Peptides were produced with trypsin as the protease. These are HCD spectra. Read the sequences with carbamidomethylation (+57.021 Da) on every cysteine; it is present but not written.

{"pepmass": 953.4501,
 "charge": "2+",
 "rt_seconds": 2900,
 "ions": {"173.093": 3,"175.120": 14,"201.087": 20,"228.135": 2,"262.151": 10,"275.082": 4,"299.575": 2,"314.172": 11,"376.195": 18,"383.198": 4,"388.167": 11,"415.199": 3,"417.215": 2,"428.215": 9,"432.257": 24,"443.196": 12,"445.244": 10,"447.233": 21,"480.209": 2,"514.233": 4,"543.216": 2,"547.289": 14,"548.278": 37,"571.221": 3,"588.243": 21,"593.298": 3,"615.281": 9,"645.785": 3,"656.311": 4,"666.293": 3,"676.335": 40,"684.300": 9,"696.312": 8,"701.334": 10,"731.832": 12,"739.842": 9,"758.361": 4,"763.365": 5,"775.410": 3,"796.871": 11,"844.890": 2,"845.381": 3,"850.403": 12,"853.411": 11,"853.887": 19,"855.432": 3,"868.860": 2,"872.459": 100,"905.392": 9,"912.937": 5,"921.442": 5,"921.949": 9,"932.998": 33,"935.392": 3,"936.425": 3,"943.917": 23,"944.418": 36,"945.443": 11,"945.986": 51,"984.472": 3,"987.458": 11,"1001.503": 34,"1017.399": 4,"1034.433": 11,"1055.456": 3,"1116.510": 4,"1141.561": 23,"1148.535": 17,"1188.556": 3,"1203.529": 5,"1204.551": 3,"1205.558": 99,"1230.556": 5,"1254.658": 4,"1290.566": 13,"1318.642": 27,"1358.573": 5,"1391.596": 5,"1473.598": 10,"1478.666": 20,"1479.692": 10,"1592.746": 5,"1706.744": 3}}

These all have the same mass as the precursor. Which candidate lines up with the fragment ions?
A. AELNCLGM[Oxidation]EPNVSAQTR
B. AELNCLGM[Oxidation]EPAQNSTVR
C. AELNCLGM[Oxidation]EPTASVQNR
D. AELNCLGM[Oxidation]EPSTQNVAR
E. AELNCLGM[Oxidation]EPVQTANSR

Choice E, AELNCLGM[Oxidation]EPVQTANSR.

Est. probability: 90%
Peak labels: a2 173.093; y1 175.120; b2 201.087; int(LN) 228.135; y2 262.151; int(NC) 275.082; b3 314.172; y3 376.195; int(LNC) 388.167; b4 428.215; y4 447.233; y5 548.278; b5-NH3 571.221; b5 588.243; y6 676.335; b6-NH3 684.300; b6 701.334; y13^2 739.842; b7 758.361; y7 775.410; y14^2 796.871; y15-NH3^2 844.890; y15^2 853.411; y8-NH3 855.432; y8 872.459; b8 905.392; prec-CH4SO^2 921.442; prec-CH4SO^2 M+1 921.949; y9-NH3 984.472; y9 1001.503; b9-NH3 1017.399; b9 1034.433; y11-CH4SO 1141.561; y10 1148.535; y11 1205.558; b11 1230.556; y12 1318.642; y13 1478.666; y14 1592.746